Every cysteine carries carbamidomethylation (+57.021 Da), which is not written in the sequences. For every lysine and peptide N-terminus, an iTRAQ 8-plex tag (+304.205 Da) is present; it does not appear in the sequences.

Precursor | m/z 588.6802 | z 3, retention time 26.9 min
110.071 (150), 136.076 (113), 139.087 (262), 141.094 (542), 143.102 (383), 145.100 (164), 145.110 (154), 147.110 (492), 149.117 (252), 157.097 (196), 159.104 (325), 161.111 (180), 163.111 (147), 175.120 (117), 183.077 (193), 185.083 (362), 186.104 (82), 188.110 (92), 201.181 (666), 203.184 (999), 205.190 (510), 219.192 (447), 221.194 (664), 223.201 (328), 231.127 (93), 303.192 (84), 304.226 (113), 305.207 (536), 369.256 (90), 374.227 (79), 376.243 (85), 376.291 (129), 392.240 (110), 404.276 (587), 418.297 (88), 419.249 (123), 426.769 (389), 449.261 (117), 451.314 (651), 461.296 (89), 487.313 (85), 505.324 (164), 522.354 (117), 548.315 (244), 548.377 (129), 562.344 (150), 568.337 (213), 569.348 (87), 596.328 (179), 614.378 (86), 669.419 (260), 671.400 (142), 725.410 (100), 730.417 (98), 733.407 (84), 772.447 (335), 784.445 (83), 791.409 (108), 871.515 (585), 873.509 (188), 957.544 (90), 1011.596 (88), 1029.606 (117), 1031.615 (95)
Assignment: KDGADFAK (high, 90%)
Molecular formula: C58[13C]21H130N19[15N]3O22
Precursor error: -8.9 ppm
Order taken from the database: G3-A4
Fragment assignments:
451.314: y1 +K
522.354: y2 +A
669.419: y3 +F
784.445: y4 +D
369.256: b1++ +K
426.769: b2++ +D
548.315: b5++ +GAD
505.324: y2-NH3

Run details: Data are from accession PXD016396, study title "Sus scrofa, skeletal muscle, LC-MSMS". Organism of origin: Sus scrofa domesticus. Recorded for this sample: run type: fraction series; strain: Duroc x Landrace x Large White crossbred; material: longissimus dorsi skeletal muscle; multiplexed diets: control (1.31% lysine), lysine deficiency (0.83% lysine), lysine rescue, pooled reference; fraction: 14. Digestion: trypsin. The spectra come from Orbitrap Fusion, and fragmentation was by HCD.